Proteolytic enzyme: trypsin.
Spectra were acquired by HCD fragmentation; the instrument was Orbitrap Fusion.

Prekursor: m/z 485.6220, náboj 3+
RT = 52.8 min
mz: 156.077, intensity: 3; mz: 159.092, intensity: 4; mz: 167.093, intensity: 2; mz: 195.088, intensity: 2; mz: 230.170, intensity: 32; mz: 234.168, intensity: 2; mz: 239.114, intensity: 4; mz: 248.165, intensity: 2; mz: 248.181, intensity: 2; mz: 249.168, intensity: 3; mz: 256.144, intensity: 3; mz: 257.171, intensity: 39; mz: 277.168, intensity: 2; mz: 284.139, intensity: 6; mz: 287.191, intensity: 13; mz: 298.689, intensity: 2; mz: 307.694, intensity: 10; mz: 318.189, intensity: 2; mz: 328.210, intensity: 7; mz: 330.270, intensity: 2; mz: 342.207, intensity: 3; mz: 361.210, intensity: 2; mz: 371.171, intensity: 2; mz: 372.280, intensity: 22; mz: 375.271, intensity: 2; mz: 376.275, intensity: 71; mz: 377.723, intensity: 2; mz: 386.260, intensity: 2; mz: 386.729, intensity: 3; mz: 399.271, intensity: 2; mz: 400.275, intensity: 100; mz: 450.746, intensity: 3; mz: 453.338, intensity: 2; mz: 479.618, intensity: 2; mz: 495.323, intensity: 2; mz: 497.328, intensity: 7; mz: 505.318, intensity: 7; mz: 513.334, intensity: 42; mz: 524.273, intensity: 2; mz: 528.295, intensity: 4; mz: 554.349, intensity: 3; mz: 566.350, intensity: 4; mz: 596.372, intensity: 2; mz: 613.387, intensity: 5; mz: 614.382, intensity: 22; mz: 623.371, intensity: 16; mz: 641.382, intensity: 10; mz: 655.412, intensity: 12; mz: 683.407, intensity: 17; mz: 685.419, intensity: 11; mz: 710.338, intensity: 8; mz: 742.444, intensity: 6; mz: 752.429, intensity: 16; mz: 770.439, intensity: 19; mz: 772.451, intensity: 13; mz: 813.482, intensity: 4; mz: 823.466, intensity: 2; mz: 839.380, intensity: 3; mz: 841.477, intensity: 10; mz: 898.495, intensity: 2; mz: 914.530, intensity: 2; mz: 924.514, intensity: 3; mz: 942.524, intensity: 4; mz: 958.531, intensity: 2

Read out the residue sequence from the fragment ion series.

In neutral form, the 3+ precursor at m/z 485.6220 has a mass of 1453.844 Da.

Beginning at water plus a proton (19.018), read the y ions from the C-terminus:
y1 376.275: +357.257 = K(+229.16)
y2 513.334: +137.059 = H
y3 614.382: +101.048 = T
y4 685.419: +71.037 = A
y5 772.451: +87.032 = S
y6 958.531: +186.080 = W
Going from the last y ion to the whole peptide (MH+): 496.32 = a gap (residues unknown)

With a proton (1.007) as the starting point, the b ladder from the N-terminus reads:
b1 287.191: +286.184 = G with the terminal +229.16
b2 400.275: +113.084 = L/I
b3 497.328: +97.053 = P
b4 683.407: +186.079 = W
b5 770.439: +87.032 = S
b6 841.477: +71.038 = A
b7 942.524: +101.047 = T
From the final b ion to the whole peptide (MH+ minus water): 494.32 = possibly H + K(+229.16) (order not shown)

Matched to [+229.1629]-GLPWSATHK[+229.1629], 1453.845 Da calc. Caveat: nothing in these steps tells L from I.

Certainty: 99%
Explained peaks: immonium W (159.092), intact tag (230.170), TH internal (239.114), PW-28 internal (256.144), y2^2 (257.171), PW internal (284.139), b1 (287.191), y3-18^2 (298.689), y3^2 (307.694), PWS internal (371.171), a2 (372.280), y1 (376.275), y5-18^2 (377.723), y5^2 (386.729), b2 (400.275), precursor-18^3 (479.618), y2-18 (495.323), b3 (497.328), y2 (513.334), y7^2 (528.295), y3-18 (596.372), y3 (614.382), a4 (655.412), b4 (683.407), y4 (685.419), a5 (742.444), b5-18 (752.429), b5 (770.439), y5 (772.451), a6 (813.482), b6-18 (823.466), b6 (841.477), a7 (914.530), b7-18 (924.514), b7 (942.524), y6 (958.531)